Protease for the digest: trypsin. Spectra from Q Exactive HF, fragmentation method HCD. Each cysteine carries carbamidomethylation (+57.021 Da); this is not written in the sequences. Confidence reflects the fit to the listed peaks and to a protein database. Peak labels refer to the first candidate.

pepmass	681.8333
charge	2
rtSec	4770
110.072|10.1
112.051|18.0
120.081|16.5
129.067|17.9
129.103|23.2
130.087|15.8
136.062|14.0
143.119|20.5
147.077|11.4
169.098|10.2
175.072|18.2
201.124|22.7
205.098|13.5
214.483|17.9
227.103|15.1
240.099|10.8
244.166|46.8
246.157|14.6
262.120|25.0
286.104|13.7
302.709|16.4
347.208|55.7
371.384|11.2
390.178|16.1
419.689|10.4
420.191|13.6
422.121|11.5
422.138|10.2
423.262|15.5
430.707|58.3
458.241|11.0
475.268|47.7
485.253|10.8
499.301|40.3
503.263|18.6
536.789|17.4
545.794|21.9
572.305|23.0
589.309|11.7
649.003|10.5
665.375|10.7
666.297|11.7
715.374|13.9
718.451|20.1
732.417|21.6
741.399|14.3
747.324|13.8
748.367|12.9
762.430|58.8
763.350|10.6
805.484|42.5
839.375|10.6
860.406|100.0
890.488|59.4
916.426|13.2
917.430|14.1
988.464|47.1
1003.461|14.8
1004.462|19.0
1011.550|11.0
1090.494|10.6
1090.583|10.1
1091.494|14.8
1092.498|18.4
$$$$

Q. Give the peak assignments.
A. {"immonium F": 120.081, "b2": 205.098, "y2": 246.157, "b3": 262.120, "y8^2+": 430.707, "a6": 475.268, "b6-H2O": 485.253, "y5": 499.301, "b6": 503.263, "y7-H3PO4": 665.375, "y6": 666.297, "y8-H3PO4": 762.430, "y7": 763.350, "y8": 860.406, "y10-H3PO4": 890.488, "y10": 988.464}

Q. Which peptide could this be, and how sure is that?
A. FGGIGAPPS[Phospho]PGVAR
Est. probability: 0.99

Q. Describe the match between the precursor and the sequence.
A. The computed m/z is 681.8319; the error is therefore +2.0 ppm.

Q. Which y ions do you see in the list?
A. y2, y5, y6, y7, y8 and y10.

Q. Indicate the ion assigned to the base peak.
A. The ion y8 gives the peak at m/z 860.406; it corresponds to the last 8 residues (PPSPGVAR), charge 1+.